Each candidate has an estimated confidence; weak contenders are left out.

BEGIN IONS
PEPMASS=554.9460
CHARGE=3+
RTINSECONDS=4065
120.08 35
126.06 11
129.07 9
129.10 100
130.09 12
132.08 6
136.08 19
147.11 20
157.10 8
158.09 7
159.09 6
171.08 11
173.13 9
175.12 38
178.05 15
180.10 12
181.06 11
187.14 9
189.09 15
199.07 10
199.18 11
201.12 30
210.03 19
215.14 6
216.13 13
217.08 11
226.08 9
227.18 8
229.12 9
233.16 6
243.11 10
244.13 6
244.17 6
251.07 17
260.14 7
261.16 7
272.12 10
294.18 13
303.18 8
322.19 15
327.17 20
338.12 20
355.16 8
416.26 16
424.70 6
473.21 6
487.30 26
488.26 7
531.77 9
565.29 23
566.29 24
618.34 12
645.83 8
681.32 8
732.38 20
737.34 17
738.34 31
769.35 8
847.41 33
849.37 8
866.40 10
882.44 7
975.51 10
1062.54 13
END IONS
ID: ESGVDLSKDNMALQR
Posterior probability: 99%
Calculated monoisotopic mass: 1661.8043 Da | Precursor mass error: +7.1 ppm | Share of listed intensity explained: 29% | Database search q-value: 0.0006 | Observed mass: 1661.816 Da
Peaks accounted for: y_1-NH3 = 158.09, y_1 = 175.12, a_2 = 189.09, b_2-H2O = 199.07, b_2 = 217.08, SGV internal = 244.13, GVD internal = 272.12, y_2 = 303.18, b_4-H2O = 355.16, y_3 = 416.26, y_4 = 487.30, y_8++ = 488.26, y_9++ = 531.77, y_5 = 618.34, y_11++ = 645.83, y_6 = 732.38, y_7 = 847.41, y_8 = 975.51, y_9 = 1062.54

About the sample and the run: Peptides were generated by digestion with trypsin. MS/MS on Q Exactive, fragmentation by HCD.